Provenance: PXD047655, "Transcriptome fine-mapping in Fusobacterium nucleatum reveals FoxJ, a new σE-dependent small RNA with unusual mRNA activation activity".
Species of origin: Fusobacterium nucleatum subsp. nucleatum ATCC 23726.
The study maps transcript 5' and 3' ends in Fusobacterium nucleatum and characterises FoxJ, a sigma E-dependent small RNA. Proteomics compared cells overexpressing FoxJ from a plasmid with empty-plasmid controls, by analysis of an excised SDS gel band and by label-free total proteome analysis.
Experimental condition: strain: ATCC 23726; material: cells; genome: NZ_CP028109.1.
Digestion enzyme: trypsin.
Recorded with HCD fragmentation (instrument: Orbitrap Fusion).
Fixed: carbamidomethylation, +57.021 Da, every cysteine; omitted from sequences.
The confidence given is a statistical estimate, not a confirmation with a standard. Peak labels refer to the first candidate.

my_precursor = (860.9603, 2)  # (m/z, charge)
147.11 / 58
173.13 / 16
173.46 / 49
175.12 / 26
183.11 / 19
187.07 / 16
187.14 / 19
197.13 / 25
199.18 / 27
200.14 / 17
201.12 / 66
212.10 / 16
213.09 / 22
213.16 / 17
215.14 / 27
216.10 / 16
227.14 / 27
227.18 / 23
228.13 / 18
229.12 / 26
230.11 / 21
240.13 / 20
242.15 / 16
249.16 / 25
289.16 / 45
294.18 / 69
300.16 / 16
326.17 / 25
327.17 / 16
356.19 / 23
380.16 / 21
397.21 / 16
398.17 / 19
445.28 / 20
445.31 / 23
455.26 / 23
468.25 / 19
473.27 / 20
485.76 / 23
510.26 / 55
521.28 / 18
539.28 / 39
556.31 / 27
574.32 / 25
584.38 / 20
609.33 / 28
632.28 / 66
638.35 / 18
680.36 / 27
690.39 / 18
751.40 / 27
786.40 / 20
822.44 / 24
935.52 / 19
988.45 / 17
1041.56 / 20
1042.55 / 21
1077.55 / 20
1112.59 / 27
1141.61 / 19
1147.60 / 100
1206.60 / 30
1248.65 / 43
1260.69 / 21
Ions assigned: y1 +K at 147.11; y2 +F at 294.18; y4 +SE at 510.26; y5 +V at 609.33; y6 +A at 680.36; y7 +A at 751.40; y8 +A at 822.44; y9 +I at 935.52; y11 +PD at 1147.60; y12 +T at 1248.65; b5 at 473.27; b6 +T at 574.32; b8 +PD at 786.40; b10^2+ +IA at 485.76; b11 +A at 1041.56; b11^2+ at 521.28; b12 +A at 1112.59; b4-H2O at 356.19; b5-H2O at 455.26; b6-H2O at 556.31; a5 at 445.28; int. AAV at 242.15; int. DIA at 300.16; int. PDI at 326.17; int. PDIA at 397.21; int. PDIAA at 468.25; int. PDIAAA at 539.28
Peptide matches:
- KSGTVTPDIAAAVSEFK	99%
Molecular formula: C76H125N19O26
Calculated mass: 1719.9043 Da
Mass error: +1.0 ppm
Bonds covered: 10 of 16
From protein: Large ribosomal subunit protein uL1 (rplA, Q8RHI3)
Protein's organism: Fusobacterium nucleatum
Observed mass: 1719.906 Da
Peptide ends: one end was not made by the enzyme